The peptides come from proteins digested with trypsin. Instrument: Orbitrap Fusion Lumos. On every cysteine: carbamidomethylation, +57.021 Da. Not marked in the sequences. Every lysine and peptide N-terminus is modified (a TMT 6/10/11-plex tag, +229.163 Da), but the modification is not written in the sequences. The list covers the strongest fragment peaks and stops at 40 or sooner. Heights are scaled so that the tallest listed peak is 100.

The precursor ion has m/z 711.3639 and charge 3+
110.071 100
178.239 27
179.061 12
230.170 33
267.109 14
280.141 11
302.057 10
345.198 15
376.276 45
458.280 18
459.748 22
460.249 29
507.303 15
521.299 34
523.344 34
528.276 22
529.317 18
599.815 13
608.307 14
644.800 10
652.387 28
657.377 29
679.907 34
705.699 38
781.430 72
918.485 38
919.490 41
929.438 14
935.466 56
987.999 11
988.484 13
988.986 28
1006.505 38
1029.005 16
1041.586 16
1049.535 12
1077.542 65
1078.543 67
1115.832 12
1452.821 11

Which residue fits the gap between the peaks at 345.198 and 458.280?
The interval measures 113.082 and matches leucine or isoleucine (L/I), residue mass 113.084.

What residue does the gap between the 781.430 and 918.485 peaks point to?
The residue mass of histidine (H) is 137.059, which matches the gap of 137.055.

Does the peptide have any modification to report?
No, nothing to report.

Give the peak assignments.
[(376.276, "y1"), (523.344, "y2"), (652.387, "y3"), (781.430, "y4"), (918.485, "y5"), (459.748, "y5 2+"), (528.276, "y6 2+"), (345.198, "b1"), (458.280, "b2"), (529.317, "b3"), (657.377, "b4"), (935.466, "b6"), (1006.505, "b7"), (1077.542, "b8"), (267.109, "int HE"), (280.141, "int AAH"), (110.071, "H immonium"), (230.170, "cleaved tag"), (919.490, "y5 M+1"), (1078.543, "b8 M+1")]

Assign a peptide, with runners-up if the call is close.
DLAQYDAAHHEEFK
ID confidence: near certain